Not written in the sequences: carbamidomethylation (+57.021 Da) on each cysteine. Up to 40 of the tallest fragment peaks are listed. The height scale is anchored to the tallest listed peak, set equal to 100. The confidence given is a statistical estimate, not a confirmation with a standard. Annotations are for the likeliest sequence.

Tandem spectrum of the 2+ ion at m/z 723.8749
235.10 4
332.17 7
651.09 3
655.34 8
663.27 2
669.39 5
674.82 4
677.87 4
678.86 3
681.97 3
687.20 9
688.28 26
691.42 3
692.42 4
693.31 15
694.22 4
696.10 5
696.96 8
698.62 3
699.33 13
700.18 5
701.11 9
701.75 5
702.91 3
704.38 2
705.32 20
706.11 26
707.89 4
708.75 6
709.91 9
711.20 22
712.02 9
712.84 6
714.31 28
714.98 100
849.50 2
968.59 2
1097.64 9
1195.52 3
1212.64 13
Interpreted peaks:
692.42  y6
968.59  y8 +LY
1097.64  y9 +E
1212.64  y10 +D
655.34  y11++ +P
235.10  b2 +HP
1195.52  y10-NH3
332.17  b3-H2O
714.98  prec-H2O++
Rank 1: HPDELYINGVQR[Label:13C(6)], probability 90%
Calculated monoisotopic mass: 1445.7359 Da
Explained intensity: 36%
Source protein: Protein AFG1 (AFG1, P32317)
Species: Saccharomyces cerevisiae
Order taken from the database: L5-Y6, I7-R12

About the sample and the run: Species: Saccharomyces cerevisiae. Experimental condition: material: daughter cells; treatment: alpha-factor synchronization; time: one cell cycle after G1 release; fraction: fraction 7. The digestion used trypsin. Spectra from LTQ Orbitrap. The fragment scans are low resolution (about ±0.5 m/z).